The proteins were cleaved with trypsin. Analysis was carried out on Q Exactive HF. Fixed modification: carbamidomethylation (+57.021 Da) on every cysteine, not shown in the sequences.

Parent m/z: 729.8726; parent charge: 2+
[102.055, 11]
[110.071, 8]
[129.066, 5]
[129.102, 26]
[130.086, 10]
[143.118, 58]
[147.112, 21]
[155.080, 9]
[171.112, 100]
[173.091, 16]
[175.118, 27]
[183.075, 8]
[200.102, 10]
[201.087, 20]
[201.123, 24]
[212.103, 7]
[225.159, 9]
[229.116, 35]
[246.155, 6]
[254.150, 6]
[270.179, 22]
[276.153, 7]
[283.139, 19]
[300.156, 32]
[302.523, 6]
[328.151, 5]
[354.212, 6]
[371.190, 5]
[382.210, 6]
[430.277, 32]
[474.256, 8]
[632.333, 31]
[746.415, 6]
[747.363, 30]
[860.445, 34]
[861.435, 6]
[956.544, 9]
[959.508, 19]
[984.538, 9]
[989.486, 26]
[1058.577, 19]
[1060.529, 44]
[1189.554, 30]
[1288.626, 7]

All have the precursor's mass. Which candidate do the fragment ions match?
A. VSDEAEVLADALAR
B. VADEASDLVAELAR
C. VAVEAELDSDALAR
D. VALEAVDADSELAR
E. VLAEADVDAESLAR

Answer: C (VAVEAELDSDALAR). How many b and y ions does each candidate match? 3 for A, 4 for B, 12 for C, 4 for D and 3 for E.

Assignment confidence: firm, 99%
Fragment ions: 102.055 (imm(E)) | 143.118 (a2) | 171.112 (b2) | 173.091 (internal-EA-CO) | 175.118 (y1) | 183.075 (internal-EA-H2O) | 201.087 (internal-EA) | 201.123 (internal-VE-CO) | 229.116 (internal-VE) | 246.155 (y2) | 270.179 (b3) | 300.156 (internal-AVE) | 371.190 (internal-AVEA) | 430.277 (y4) | 632.333 (y6) | 747.363 (y7) | 860.445 (y8) | 989.486 (y9) | 1060.529 (y10) | 1189.554 (y11) | 1288.626 (y12)